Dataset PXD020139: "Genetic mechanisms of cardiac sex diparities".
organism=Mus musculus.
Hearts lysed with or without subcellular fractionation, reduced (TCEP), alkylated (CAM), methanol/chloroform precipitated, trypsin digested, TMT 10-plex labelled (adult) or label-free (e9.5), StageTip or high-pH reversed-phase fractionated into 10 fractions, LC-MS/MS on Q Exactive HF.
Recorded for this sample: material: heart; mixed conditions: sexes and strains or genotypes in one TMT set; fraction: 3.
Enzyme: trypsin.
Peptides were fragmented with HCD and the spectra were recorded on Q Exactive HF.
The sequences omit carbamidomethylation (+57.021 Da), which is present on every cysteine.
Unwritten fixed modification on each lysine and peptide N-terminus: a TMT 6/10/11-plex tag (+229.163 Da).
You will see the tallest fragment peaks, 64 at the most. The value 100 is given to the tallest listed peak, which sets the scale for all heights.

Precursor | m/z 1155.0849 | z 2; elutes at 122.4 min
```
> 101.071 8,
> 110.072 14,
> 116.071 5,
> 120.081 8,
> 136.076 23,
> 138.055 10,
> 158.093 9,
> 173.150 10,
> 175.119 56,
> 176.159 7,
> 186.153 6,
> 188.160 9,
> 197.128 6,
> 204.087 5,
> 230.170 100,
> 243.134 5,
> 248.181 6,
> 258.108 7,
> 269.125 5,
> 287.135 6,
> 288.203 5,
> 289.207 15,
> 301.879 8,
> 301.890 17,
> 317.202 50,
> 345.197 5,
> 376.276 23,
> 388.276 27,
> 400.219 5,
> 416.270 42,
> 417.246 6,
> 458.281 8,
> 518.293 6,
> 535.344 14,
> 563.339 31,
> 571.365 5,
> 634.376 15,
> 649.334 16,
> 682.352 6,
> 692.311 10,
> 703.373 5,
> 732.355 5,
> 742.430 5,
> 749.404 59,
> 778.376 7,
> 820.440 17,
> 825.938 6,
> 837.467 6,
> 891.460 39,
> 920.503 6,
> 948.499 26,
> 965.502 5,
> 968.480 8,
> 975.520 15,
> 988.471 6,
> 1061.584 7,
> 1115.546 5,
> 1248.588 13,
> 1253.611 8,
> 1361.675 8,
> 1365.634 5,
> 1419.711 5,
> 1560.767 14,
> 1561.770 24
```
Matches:
#1 SVFADAQLGNADIEMTLER, 0.99
PTMs: only the fixed ones
Formula: C96[13C]4H162N25[15N]O34S
Mass error: -0.8 ppm
Share of listed intensity explained: 70%
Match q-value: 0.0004
Taxon: Mus musculus
Precursor neutral mass: 2308.155 Da
Peaks accounted for:
```
> 101.071 8 (Imm-Q),
> 110.072 14 (unknown),
> 116.071 5 (unknown),
> 120.081 8 (Imm-F),
> 136.076 23 (unknown),
> 138.055 10 (unknown),
> 158.093 9 (y1-NH3),
> 173.150 10 (unknown),
> 175.119 56 (y1),
> 176.159 7 (unknown),
> 186.153 6 (unknown),
> 188.160 9 (unknown),
> 197.128 6 (unknown),
> 204.087 5 (unknown),
> 230.170 100 (cleaved tag),
> 243.134 5 (internal IE),
> 248.181 6 (unknown),
> 258.108 7 (internal ADA),
> 269.125 5 (unknown),
> 287.135 6 (y2-NH3),
> 288.203 5 (unknown),
> 289.207 15 (a1),
> 301.879 8 (unknown),
> 301.890 17 (unknown),
> 317.202 50 (b1),
> 345.197 5 (unknown),
> 376.276 23 (unknown),
> 388.276 27 (a2),
> 400.219 5 (y3-NH3),
> 416.270 42 (b2),
> 417.246 6 (y3),
> 458.281 8 (unknown),
> 518.293 6 (y4),
> 535.344 14 (a3),
> 563.339 31 (b3),
> 571.365 5 (unknown),
> 634.376 15 (b4),
> 649.334 16 (y5),
> 682.352 6 (unknown),
> 692.311 10 (unknown),
> 703.373 5 (unknown),
> 732.355 5 (unknown),
> 742.430 5 (unknown),
> 749.404 59 (b5),
> 778.376 7 (y6),
> 820.440 17 (b6),
> 825.938 6 (unknown),
> 837.467 6 (unknown),
> 891.460 39 (y7),
> 920.503 6 (a7),
> 948.499 26 (b7),
> 965.502 5 (unknown),
> 968.480 8 (unknown),
> 975.520 15 (unknown),
> 988.471 6 (y8-H2O),
> 1061.584 7 (b8),
> 1115.546 5 (unknown),
> 1248.588 13 (y11),
> 1253.611 8 (unknown),
> 1361.675 8 (y12),
> 1365.634 5 (unknown),
> 1419.711 5 (unknown),
> 1560.767 14 (y14),
> 1561.770 24 (y14 isotope)
```